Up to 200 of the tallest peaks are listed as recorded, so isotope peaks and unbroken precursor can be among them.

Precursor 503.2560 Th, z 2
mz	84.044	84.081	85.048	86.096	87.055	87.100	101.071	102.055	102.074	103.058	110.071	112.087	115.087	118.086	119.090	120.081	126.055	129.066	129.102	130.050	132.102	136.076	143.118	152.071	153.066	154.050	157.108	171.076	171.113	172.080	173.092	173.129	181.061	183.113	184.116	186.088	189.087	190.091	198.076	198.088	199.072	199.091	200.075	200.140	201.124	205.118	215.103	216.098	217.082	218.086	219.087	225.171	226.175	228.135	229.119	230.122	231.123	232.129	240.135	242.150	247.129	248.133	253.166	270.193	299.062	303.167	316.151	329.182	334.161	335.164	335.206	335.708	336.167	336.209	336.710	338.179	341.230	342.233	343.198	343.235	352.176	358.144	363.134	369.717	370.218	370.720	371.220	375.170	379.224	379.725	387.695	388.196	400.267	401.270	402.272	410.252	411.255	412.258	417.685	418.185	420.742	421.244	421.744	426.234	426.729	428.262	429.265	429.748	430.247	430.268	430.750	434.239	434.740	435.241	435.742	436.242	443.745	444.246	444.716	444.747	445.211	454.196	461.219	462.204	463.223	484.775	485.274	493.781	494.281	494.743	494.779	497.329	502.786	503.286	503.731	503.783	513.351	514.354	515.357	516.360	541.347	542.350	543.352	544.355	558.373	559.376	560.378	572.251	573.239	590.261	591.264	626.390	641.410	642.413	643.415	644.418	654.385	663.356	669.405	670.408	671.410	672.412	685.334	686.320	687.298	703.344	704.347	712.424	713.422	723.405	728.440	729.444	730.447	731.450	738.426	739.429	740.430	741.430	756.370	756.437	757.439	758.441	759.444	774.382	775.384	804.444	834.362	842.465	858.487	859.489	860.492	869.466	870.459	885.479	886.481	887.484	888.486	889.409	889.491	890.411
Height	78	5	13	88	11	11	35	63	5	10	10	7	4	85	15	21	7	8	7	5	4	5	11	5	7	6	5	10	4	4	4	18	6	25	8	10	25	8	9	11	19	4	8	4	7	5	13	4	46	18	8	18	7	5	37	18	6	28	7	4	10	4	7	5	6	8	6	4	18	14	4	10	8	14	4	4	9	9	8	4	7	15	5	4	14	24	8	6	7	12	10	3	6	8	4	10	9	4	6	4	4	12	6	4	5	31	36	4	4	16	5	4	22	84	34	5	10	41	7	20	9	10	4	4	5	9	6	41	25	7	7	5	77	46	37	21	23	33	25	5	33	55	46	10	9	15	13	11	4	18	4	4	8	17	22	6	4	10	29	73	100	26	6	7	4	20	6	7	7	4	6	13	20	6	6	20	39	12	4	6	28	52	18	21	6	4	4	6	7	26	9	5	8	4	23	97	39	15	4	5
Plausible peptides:
  QVM(ox)SQIANV (very high, 99%)
PTMs: oxidation on M3; Formula: C41H72N12O15S; Precursor mass error: +1.4 ppm; Intensity explained: 17%; Bonds covered: 7 of 8; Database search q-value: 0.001; Source protein: Mitochondrial calcium uniporter regulator 1 (MCUR1, Q96AQ8); Observed mass: 1004.497 Da
Ions assigned: imm(Q-NH3) 84.044, imm(Q-NH3) iso1 85.048, imm(L/I) 86.096, imm(N) 87.055, imm(L/I) iso1 87.100, a1+ 101.071, a1+ iso1 102.074, y1+ 118.086, y1+ iso1 119.090, a2+ 200.140, y2-NH3+ 215.103, b2+ 228.135, y2+ 232.129, y3+ 303.167, b3-NH3+ 358.144, b3+ 375.170, b4+ 462.204, parent-NH3++ 494.743, b5-H2O+ 572.251, b5-NH3+ 573.239, b5+ 590.261, b5+ iso1 591.264, b6-H2O+ 685.334, b6-NH3+ 686.320, b6+ 703.344, b6+ iso1 704.347, b7-H2O+ 756.370, b7+ 774.382, b7+ iso1 775.384

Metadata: Material from Homo sapiens was analysed. Recorded for this sample: run type: fraction series; strain: SK-N-MC expressing HLA-A*02:01; material: cells; health: Ewing sarcoma; treatment: interferon gamma; dose: 100 IU/mL; time: 24 h; extract: HLA class I peptides (bb7.2 immunoprecipitation); fraction: 6. The peptides were analyzed without enzymatic digestion. Mass spectrometer: Orbitrap Fusion. Fragmentation method: HCD.